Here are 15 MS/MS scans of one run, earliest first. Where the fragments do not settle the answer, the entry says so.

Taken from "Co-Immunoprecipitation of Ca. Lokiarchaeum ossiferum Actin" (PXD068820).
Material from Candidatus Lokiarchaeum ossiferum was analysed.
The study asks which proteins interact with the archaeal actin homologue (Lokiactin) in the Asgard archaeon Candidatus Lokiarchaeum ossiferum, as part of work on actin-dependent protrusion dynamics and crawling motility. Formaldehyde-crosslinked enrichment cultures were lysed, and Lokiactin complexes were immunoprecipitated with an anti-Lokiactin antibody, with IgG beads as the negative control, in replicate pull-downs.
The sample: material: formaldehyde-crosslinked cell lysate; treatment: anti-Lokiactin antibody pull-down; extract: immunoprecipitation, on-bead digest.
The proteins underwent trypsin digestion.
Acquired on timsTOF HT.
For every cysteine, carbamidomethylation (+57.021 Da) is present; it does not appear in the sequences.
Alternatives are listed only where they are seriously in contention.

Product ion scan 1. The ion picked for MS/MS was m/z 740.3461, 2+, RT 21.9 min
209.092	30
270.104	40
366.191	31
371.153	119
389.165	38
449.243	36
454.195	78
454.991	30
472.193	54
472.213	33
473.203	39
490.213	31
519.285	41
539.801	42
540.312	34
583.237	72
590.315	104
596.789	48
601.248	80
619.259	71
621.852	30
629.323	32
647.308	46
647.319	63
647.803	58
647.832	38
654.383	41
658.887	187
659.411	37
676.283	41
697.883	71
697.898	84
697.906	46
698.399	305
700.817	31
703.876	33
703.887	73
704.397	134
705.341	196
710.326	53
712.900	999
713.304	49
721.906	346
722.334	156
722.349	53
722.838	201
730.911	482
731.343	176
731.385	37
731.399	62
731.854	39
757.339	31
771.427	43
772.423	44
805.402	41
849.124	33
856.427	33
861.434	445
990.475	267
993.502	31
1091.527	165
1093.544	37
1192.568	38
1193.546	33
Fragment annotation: {"270.104": "b3-H2O", "371.153": "b4-H2O", "389.165": "b4", "490.213": "b5", "519.285": "y5", "590.315": "y6", "596.789": "y12^2", "601.248": "b6-H2O", "619.259": "b6", "647.308": "y13^2", "676.283": "b7", "705.341": "y7", "731.343": "precursor-H2O^2", "757.339": "b8-H2O", "861.434": "y9", "990.475": "y10", "1091.527": "y11", "1192.568": "y12"}
Interpretation: GETTTEGVDAATAEK (favoured, 75%); alternatively other (outside chance, 25%)
Observed mass: 1478.678 Da

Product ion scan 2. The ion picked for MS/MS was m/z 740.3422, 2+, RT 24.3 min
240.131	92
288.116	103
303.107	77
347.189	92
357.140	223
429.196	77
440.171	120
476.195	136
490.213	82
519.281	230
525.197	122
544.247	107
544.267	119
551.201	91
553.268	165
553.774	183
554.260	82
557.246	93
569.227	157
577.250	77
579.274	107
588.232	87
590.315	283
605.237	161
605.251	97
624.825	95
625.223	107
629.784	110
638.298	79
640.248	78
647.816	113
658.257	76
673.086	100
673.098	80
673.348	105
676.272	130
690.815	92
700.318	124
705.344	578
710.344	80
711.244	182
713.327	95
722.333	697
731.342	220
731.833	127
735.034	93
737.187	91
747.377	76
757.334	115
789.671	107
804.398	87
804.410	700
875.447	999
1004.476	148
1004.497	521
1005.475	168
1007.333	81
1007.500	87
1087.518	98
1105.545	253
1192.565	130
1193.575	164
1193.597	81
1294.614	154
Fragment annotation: {"288.116": "b3", "347.189": "y3", "357.140": "b4-H2O", "476.195": "b5", "519.281": "y5", "544.267": "y11-H2O^2", "553.268": "y11^2", "553.774": "y11^2 iso1", "590.315": "y6", "605.237": "b6", "638.298": "y13-H2O^2", "658.257": "b7-H2O", "676.272": "b7", "705.344": "y7", "731.342": "precursor-H2O^2", "731.833": "precursor-NH3^2", "757.334": "b8-H2O", "804.410": "y8", "875.447": "y9", "1004.497": "y10", "1087.518": "y11-H2O", "1105.545": "y11", "1192.565": "y12", "1193.575": "y12 iso1"}
Interpretation: GETSTEAVDAATAEK (favoured, 75%); alternatively other (outside chance, 25%)
Observed mass: 1478.670 Da

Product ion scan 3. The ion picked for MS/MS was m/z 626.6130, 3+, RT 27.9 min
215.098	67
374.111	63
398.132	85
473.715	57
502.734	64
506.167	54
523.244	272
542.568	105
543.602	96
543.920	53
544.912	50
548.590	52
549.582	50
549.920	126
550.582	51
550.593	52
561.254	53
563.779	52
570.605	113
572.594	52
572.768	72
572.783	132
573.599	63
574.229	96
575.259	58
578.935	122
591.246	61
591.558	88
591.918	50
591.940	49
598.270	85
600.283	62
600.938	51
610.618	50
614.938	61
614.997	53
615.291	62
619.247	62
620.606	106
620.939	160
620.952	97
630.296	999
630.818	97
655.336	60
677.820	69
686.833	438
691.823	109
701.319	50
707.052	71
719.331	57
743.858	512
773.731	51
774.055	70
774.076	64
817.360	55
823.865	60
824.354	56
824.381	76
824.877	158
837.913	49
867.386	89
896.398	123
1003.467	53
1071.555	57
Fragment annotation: {"374.111": "b4-H2O", "473.715": "y8^2", "506.167": "b5", "523.244": "y9^2", "549.582": "y14^3", "563.779": "y10-H2O^2", "572.783": "y10^2", "619.247": "b6", "620.606": "precursor-H2O^3", "620.939": "precursor-NH3^3", "630.296": "y11^2", "677.820": "y12-H2O^2", "686.833": "y12^2", "743.858": "y13^2", "823.865": "y14^2", "867.386": "y15^2"}
Interpretation: SGSCNIDVVCPEGDGRR (secure, 99%)
Species: Achromobacter lyticus
Observed mass: 1876.817 Da
Cleavage: one end was not made by the enzyme
Residues the ladder does not order: S1-G2, C10-R17

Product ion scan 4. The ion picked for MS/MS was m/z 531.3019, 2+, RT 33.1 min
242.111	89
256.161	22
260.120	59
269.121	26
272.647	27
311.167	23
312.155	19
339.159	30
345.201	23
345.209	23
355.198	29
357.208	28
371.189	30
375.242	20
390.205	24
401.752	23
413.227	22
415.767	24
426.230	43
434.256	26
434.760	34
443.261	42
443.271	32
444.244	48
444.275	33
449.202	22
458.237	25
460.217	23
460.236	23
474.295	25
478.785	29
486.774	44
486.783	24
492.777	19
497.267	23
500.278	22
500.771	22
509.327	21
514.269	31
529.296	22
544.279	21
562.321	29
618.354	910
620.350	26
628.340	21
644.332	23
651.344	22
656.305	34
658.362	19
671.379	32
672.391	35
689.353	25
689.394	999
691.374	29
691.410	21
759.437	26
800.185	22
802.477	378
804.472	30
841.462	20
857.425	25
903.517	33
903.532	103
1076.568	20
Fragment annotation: {"242.111": "b3-H2O", "260.120": "b3", "345.201": "y7^2", "355.198": "b4-H2O", "375.242": "y3", "426.230": "b5-H2O", "443.261": "y9-H2O^2", "444.244": "b5", "474.295": "y4", "486.774": "y10-H2O^2", "618.354": "y6", "671.379": "y7-H2O", "689.394": "y7", "802.477": "y8", "903.532": "y9"}
Interpretation: ASTLASGVLSR (favoured, 75%); alternatively other (outside chance, 25%)
Observed mass: 1060.589 Da

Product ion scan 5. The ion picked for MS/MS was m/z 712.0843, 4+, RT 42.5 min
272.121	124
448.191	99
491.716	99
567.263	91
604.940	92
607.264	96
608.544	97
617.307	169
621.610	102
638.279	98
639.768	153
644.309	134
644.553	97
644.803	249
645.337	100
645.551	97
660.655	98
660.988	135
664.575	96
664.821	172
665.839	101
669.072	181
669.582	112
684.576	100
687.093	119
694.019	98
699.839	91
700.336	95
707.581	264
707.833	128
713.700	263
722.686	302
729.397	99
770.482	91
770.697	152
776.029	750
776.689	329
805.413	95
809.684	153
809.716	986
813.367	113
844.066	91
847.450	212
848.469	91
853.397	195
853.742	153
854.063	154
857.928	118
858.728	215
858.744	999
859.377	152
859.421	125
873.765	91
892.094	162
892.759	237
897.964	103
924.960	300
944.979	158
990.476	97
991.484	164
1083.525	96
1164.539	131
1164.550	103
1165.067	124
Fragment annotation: {"272.121": "b3", "660.655": "y16^3", "660.988": "y16^3 iso1", "669.072": "y22^4", "699.839": "y11^2", "700.336": "y11^2 iso1", "707.581": "precursor-H2O^4", "707.833": "precursor-NH3^4", "722.686": "y18^3", "729.397": "y6-NH3", "776.029": "y19^3", "809.716": "y20^3", "847.450": "y7", "858.744": "y21^3", "924.960": "y15^2", "990.476": "y16^2", "1083.525": "y18^2"}
Interpretation: GDVFTCSVMHEALHNHYTQK[+27.9949]SISR (outside chance, 20%); alternatively GDVFTCSVMHEALHNHYTQKS[+27.9949]ISR (outside chance, 5%); alternatively GDVFTCSVMHEALHNHYTQKSIS[+27.9949]R (outside chance, 5%); alternatively other (favoured, 70%)
The doubt is over which residue is modified.
Observed mass: 2844.308 Da

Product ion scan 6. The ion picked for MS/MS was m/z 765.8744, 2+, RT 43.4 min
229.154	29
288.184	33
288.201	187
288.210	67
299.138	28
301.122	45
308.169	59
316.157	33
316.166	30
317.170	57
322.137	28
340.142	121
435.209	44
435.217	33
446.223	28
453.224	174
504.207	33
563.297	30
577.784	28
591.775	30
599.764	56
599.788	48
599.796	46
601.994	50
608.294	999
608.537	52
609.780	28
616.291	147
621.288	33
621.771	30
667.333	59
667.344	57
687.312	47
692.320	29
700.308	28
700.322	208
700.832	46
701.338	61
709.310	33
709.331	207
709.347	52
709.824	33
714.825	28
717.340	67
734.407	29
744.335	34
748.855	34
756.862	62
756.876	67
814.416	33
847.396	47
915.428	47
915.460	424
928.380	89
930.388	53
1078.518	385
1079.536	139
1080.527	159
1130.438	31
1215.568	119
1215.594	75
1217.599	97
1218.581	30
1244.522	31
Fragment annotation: {"288.201": "y2", "316.166": "b2", "340.142": "internal W[+15.9949]H", "435.217": "b3-H2O", "453.224": "b3", "599.788": "y9-NH3^2", "608.294": "y9^2", "616.291": "b4", "667.344": "y5", "700.322": "y10-H2O^2", "709.331": "y10^2", "717.340": "b5", "756.862": "precursor-H2O^2", "814.416": "y6", "915.460": "y7", "1078.518": "y8", "1215.568": "y9"}
Interpretation: IW[+15.9949]HYTFYTDLR (favoured, 75%); alternatively other (outside chance, 25%)
Observed mass: 1529.734 Da

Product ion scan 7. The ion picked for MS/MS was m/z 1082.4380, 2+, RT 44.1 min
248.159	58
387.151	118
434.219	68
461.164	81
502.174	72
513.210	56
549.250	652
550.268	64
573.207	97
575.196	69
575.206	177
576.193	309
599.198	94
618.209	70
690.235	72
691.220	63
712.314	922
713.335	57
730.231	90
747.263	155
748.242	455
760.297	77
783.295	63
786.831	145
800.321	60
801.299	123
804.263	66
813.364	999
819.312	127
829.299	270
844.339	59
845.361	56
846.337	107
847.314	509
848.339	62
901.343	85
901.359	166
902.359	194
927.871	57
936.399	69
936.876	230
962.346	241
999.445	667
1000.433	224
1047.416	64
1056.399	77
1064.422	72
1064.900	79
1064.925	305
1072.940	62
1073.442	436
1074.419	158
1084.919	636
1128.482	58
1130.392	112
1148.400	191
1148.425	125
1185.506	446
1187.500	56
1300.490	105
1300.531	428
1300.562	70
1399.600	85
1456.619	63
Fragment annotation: {"248.159": "y2", "387.151": "internal DN[+0.9840]GV", "434.219": "y4", "461.164": "b4-NH3", "549.250": "y5", "575.206": "b5-H2O", "576.193": "b5-NH3", "690.235": "b6-H2O", "691.220": "b6-NH3", "712.314": "y6", "747.263": "b7-H2O", "748.242": "b7-NH3", "813.364": "y7", "847.314": "b8-NH3", "901.359": "y16^2", "927.871": "y17-H2O^2", "936.876": "y17^2", "962.346": "b9-NH3", "999.445": "y8", "1073.442": "precursor-H2O^2", "1128.482": "y9", "1148.400": "b11-NH3", "1185.506": "y10", "1300.531": "y11", "1399.600": "y12", "1456.619": "y13"}
Interpretation: QYAN[+0.9840]DN[+0.9840]GVDGEWTYDDATK (secure, 99%)
Species: Streptococcus sp.
Observed mass: 2162.861 Da
Residues the ladder does not order: Q1-Y2, N4-N6, D16-A17, T18-K19

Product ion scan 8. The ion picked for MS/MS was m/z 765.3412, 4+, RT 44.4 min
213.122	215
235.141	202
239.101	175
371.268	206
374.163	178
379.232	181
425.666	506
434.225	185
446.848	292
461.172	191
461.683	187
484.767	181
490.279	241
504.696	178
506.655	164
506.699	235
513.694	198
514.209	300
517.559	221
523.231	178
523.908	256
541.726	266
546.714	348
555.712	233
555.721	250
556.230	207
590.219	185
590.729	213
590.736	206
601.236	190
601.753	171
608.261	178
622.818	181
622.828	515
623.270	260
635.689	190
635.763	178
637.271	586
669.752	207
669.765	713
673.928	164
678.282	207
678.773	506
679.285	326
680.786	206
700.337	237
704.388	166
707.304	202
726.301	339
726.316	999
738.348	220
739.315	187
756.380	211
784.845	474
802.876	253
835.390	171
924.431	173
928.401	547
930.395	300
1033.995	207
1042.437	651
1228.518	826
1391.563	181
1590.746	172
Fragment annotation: {"374.163": "y6-H2O^2", "461.172": "b9-H2O^2", "504.696": "b10-H2O^2", "513.694": "b10^2", "523.231": "y4", "590.736": "b12-H2O^2", "637.271": "y5", "669.765": "b14-H2O^2", "678.773": "b14^2", "726.316": "b15-H2O^2", "784.845": "b16^2", "928.401": "y7", "1042.437": "y8", "1228.518": "y9", "1391.563": "y10"}
Interpretation: AHHCGM[+15.9949]GTASTAASIVVYWNYQNSTCR (favoured, 70%); alternatively AH[+15.9949]HCGMGTASTAASIVVYWNYQNSTCR (outside chance, 10%); alternatively AHH[+15.9949]CGMGTASTAASIVVYWNYQNSTCR (outside chance, 10%)
The doubt is over which residue is modified.
Species: Achromobacter lyticus
Observed mass: 3057.336 Da

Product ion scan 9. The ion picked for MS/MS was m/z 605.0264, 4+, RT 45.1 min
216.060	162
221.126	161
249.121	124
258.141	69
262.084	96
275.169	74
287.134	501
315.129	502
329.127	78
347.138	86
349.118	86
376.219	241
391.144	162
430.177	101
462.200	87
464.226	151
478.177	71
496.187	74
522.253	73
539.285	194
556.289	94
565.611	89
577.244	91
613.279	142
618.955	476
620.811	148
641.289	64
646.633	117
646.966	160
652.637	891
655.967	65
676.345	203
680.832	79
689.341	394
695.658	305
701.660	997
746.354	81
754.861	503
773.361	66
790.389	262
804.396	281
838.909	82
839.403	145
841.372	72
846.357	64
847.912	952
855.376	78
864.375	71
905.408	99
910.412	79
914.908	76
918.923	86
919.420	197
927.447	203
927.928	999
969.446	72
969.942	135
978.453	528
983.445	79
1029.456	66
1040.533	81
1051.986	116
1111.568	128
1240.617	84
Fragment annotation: {"216.060": "b2", "287.134": "a3", "315.129": "b3", "329.127": "internal CSV-H2O", "347.138": "internal CSV", "349.118": "internal TCS", "376.219": "y3", "462.200": "b4", "464.226": "y7^2", "496.187": "internal FTCS", "539.285": "y4", "556.289": "y9^2", "565.611": "y14^3", "618.955": "y15^3", "620.811": "y10^2", "652.637": "y16^3", "676.345": "y5", "680.832": "y11-NH3^2", "689.341": "y11^2", "701.660": "y17^3", "746.354": "y12-NH3^2", "754.861": "y12^2", "773.361": "y6-NH3", "790.389": "y6", "804.396": "y13^2", "838.909": "y14-H2O^2", "839.403": "y14-NH3^2", "847.912": "y14^2", "918.923": "y15-H2O^2", "919.420": "y15-NH3^2", "927.447": "y7", "927.928": "y15^2", "969.446": "y16-H2O^2", "969.942": "y16-NH3^2", "978.453": "y16^2", "1040.533": "y8", "1051.986": "y17^2", "1111.568": "y9", "1240.617": "y10"}
Interpretation: [+43.0058]-GDVFTCSVMHEALHNHYTQK (favoured, 70%); alternatively other (outside chance, 30%)
Observed mass: 2416.076 Da

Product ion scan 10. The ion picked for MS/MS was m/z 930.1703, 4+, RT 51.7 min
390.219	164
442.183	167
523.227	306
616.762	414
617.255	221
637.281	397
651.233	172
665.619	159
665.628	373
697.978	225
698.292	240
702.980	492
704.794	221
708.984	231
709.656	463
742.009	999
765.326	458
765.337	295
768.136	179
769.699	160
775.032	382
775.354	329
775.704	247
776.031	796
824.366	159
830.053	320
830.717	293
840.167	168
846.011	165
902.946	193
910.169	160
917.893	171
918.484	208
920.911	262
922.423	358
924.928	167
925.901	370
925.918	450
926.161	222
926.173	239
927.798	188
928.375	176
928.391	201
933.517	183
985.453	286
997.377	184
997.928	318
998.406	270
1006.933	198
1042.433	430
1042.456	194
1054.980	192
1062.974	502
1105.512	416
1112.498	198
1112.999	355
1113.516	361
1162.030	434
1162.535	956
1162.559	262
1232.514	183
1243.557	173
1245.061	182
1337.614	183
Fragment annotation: {"442.183": "b3", "523.227": "y4", "616.762": "y9^2", "637.281": "y5", "698.292": "y10^2", "708.984": "b20^3", "742.009": "b21^3", "765.326": "y6", "775.032": "b22^3", "925.901": "precursor-NH3^4", "928.391": "y7", "1042.433": "y8", "1062.974": "b20^2", "1112.498": "b21^2", "1112.999": "b21^2 iso1", "1162.030": "b22^2", "1162.535": "b22^2 iso1", "1232.514": "y9", "1243.557": "b23^2"}
Interpretation: MYFLTAHHCGM[+15.9949]GTASTAASIVVYW[+3.9949]NYQNSTCR (outside chance, 30%); alternatively other (favoured, 70%)
Observed mass: 3716.652 Da

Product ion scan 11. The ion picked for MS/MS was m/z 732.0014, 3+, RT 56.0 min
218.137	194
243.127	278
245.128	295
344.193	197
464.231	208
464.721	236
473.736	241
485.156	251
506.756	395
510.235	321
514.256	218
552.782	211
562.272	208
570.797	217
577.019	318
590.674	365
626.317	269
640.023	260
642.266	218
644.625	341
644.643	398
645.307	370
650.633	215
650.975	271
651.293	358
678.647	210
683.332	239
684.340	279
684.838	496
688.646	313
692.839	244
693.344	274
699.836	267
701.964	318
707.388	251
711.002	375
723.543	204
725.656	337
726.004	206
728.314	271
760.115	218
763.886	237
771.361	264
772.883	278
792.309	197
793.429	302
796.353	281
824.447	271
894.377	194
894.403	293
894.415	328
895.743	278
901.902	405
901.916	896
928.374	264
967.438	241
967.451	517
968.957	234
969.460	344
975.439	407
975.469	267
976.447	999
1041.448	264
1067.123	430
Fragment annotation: none made
Interpretation: unidentified
Observed mass: 2192.982 Da

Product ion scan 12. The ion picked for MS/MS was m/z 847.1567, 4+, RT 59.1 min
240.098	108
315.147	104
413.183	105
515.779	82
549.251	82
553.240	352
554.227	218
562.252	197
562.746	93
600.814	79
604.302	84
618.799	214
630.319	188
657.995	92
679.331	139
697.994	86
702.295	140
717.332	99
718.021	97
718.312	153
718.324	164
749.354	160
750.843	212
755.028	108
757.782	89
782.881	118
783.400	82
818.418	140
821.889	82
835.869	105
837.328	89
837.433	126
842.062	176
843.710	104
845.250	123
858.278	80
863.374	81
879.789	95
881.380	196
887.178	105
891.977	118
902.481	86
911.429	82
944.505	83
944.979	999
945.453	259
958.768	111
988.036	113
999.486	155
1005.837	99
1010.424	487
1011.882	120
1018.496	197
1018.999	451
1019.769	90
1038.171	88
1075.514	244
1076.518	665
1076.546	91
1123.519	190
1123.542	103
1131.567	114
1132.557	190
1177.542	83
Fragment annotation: {"240.098": "b2-H2O", "553.240": "b5-H2O", "554.227": "b5-NH3", "630.319": "y16^3", "679.331": "y17^3", "717.332": "y18^3", "718.312": "b6", "755.028": "y19^3", "782.881": "y13^2", "863.374": "b7-H2O", "881.380": "b7", "944.979": "y16^2", "1010.424": "b8", "1018.496": "y17^2", "1018.999": "y17^2 iso1", "1075.514": "y18^2", "1123.519": "b9", "1123.542": "y19-NH3^2"}
Interpretation: EQQNAFYEILNM[+15.9949]PNLN[+0.9840]EEQRN[+0.9840]GFIQSLK (outside chance, 25%); alternatively EQQNAFYEILNM[+15.9949]PNLNEEQRN[+0.9840]GFIQ[+0.9840]SLK (outside chance, 25%); alternatively EQQNAFYEILNM[+15.9949]PNLNEEQ[+0.9840]RN[+0.9840]GFIQSLK (outside chance, 20%); alternatively other (outside chance, 30%)
The doubt is over which residue is modified.
Observed mass: 3384.598 Da

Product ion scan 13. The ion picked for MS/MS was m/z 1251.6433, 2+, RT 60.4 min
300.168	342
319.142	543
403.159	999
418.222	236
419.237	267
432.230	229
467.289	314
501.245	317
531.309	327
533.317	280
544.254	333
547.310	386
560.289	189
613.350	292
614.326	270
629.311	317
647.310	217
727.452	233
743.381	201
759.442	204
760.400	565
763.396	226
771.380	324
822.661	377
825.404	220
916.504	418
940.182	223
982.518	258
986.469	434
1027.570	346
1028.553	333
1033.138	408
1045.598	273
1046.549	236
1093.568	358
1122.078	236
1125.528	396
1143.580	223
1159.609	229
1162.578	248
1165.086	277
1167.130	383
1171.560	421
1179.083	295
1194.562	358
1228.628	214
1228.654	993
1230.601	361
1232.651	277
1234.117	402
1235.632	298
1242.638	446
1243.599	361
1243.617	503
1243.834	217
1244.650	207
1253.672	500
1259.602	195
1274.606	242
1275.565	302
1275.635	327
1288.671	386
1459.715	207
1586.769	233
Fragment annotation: none made
Interpretation: no peptide assigned
Observed mass: 2501.272 Da

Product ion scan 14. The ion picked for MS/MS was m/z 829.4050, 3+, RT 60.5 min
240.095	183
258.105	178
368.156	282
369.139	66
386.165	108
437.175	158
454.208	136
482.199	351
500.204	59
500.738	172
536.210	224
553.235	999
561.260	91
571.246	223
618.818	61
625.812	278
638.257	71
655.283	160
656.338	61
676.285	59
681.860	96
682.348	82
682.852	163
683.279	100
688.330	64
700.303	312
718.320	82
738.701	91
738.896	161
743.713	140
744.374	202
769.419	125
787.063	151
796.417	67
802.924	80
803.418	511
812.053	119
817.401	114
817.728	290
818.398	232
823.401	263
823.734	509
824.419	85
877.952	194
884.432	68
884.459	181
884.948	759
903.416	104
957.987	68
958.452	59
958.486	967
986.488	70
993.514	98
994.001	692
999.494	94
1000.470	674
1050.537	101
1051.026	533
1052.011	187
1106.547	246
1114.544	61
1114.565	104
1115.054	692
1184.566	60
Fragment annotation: {"240.095": "b2-H2O", "258.105": "b2", "368.156": "b3-H2O", "369.139": "b3-NH3", "386.165": "b3", "482.199": "b4-H2O", "500.204": "b4", "500.738": "y8^2", "553.235": "b5-H2O", "561.260": "y4", "571.246": "b5", "625.812": "y10^2", "676.285": "y5", "682.348": "y11^2", "700.303": "b6-H2O", "718.320": "b6", "738.896": "y12^2", "803.418": "y13^2", "823.401": "precursor-H2O^3", "823.734": "precursor-NH3^3", "884.948": "y14^2", "903.416": "y7", "958.486": "y15^2", "994.001": "y16^2", "1000.470": "y8", "1051.026": "y17^2", "1106.547": "y18-NH3^2", "1115.054": "y18^2"}
Interpretation: EQQNAFYEILHLPNLN[+0.9840]EEQR (probable, 85%); alternatively EQQNAFYEILHLPNLNEEQ[+0.9840]R (outside chance, 5%); alternatively EQQNAFYEILHLPN[+0.9840]LNEEQR (outside chance, 5%)
The doubt is over which residue is modified.
Species: Staphylococcus aureus
Observed mass: 2485.193 Da
Residues the ladder does not order: E1-Q2, H11-L12, N14-L15, E17-R20

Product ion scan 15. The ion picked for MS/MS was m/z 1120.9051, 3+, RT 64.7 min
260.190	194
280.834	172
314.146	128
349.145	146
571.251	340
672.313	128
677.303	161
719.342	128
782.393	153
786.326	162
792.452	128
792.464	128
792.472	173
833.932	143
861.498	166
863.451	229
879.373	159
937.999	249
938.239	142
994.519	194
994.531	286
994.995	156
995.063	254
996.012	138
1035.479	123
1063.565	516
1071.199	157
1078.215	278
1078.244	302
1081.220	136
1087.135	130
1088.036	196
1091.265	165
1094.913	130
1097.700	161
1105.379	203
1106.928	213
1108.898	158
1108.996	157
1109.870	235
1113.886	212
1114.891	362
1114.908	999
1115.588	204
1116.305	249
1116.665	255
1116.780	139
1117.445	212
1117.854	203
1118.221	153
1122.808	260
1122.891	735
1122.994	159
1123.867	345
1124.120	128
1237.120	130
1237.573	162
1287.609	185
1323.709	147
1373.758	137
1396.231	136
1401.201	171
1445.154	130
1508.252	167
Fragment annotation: {"571.251": "b5", "792.464": "y7", "937.999": "y16^2", "994.531": "y17^2", "1114.891": "precursor-H2O^3"}
Interpretation: EQQNAFYEILHLPNLTEEQRN[+0.9840]GFIQSLK (outside chance, 35%); alternatively other (favoured, 65%)
Observed mass: 3359.693 Da